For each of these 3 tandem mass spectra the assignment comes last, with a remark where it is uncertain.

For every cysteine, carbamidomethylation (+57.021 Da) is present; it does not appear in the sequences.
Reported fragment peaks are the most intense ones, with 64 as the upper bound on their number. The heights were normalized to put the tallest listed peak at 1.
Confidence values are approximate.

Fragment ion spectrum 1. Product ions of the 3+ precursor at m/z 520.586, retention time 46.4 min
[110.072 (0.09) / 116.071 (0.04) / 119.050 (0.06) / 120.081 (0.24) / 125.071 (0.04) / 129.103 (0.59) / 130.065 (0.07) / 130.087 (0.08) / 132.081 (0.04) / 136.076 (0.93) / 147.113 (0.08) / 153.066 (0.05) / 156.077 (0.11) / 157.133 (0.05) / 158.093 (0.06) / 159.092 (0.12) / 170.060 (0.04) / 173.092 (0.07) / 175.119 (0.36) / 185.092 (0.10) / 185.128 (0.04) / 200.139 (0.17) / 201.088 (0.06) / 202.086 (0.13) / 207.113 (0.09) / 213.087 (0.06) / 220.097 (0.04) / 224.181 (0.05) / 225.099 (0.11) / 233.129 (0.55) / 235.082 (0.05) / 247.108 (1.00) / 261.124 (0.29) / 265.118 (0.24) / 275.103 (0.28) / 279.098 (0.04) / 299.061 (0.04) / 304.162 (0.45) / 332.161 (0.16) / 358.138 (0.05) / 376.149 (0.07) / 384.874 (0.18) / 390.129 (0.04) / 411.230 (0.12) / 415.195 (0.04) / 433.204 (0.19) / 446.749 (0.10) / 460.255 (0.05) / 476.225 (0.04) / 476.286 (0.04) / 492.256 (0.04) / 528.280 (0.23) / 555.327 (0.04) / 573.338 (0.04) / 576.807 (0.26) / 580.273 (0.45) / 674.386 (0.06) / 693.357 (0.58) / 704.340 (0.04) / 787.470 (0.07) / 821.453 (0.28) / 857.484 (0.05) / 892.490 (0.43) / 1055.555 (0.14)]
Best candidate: EYDPYAKLFEER 99%
Modifications: none | Calculated monoisotopic mass: 1558.7304 Da | Neutral mass: 1558.736 Da
Assignments: imm(F) (120.081); imm(Y) (136.076); y1-NH3 (158.093); y1 (175.119); DP-CO internal (185.092); AK internal (200.139); DP internal (213.087); PY-CO internal (233.129); PY internal (261.124); a2 (265.118); b2-H2O (275.103); YD internal (279.098); y2 (304.162); PYA internal (332.161); YDP internal (376.149); y9 3+ (384.874); b3-H2O (390.129); y6 2+ (411.230); y3-H2O (415.195); y3 (433.204); y7 2+ (446.749); PYAK internal (460.255); YAKL internal (476.286); y8 2+ (528.280); PYAKL internal (573.338); y9 2+ (576.807); y4 (580.273); y5 (693.357); y6 (821.453); y7 (892.490); y8 (1055.555)

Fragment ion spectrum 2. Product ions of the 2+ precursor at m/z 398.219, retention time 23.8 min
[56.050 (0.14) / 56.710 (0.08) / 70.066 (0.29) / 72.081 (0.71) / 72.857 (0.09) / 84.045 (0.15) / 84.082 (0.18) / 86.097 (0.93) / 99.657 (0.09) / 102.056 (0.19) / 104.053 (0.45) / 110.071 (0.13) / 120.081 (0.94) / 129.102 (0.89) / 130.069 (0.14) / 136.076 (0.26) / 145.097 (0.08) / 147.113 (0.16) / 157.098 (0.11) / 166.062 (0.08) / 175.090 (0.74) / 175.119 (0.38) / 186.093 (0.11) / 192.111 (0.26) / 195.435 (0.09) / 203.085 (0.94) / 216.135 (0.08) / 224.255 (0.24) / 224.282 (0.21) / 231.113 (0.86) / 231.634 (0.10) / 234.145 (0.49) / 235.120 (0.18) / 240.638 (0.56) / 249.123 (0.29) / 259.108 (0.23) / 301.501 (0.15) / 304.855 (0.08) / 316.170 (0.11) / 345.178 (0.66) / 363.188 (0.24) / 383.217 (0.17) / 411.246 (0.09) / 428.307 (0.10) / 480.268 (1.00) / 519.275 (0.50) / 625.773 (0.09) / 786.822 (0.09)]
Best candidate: MALPHAR 80%
Neutral mass: 794.423 Da
Assignments: imm(P) (70.066); imm(L/I) (86.097); imm(M) (104.053); imm(H) (110.071); a2 (175.090); y1 (175.119); b2 (203.085); y4 2+ (240.638); b3 (316.170); y3 (383.217); y4 (480.268)

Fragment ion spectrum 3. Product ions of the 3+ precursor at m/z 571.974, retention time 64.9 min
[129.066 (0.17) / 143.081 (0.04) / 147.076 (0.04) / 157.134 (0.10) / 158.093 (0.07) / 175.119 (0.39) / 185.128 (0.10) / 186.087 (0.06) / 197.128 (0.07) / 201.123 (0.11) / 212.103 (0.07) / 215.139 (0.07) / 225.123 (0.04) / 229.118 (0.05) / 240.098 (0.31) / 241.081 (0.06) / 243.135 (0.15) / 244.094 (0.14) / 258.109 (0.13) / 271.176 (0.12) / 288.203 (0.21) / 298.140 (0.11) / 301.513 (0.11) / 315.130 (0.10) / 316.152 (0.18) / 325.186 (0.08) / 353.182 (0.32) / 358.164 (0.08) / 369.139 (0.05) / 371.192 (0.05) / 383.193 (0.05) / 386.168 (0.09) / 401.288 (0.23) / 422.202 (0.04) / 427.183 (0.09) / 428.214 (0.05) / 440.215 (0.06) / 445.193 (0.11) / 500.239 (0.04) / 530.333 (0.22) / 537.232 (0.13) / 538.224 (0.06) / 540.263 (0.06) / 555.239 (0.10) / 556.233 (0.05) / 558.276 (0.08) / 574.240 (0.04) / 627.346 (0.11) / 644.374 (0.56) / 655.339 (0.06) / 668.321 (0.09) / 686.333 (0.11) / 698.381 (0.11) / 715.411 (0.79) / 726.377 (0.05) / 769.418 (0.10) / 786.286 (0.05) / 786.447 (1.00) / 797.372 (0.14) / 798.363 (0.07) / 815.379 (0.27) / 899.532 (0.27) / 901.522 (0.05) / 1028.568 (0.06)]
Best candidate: EQLSDLEIAANEILR 99%
Modifications: none | Calculated monoisotopic mass: 1712.8945 Da | Neutral mass: 1712.900 Da
Assignments: AA internal (143.081); IA-CO internal (157.134); y1-NH3 (158.093); y1 (175.119); IA internal (185.128); AN internal (186.087); LS internal (201.123); LE-CO internal (215.139); LE-H2O internal (225.123); DL internal (229.118); b2-H2O (240.098); b2-NH3 (241.081); LE internal (243.135); NE internal (244.094); b2 (258.109); y2-NH3 (271.176); y2 (288.203); LSD-H2O internal (298.140); ANE internal (315.130); LSD internal (316.152); b3-H2O (353.182); DLE internal (358.164); b3 (371.192); AANE internal (386.168); y3 (401.288); ANEI internal (428.214); b4-H2O (440.215); SDLE internal (445.193); y4 (530.333); b5-H2O (555.239); y5-NH3 (627.346); y5 (644.374); b6-H2O (668.321); b6 (686.333); y6-NH3 (698.381); y6 (715.411); y7-NH3 (769.418); y7 (786.447); b7-H2O (797.372); b7 (815.379); y8 (899.532); y9 (1028.568)

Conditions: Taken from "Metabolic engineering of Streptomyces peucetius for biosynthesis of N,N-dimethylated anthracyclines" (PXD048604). Sample species: Streptomyces peucetius subsp. caesius. The peptides come from proteins digested with trypsin. The instrument in this experiment was Q Exactive HF; ions were fragmented by HCD.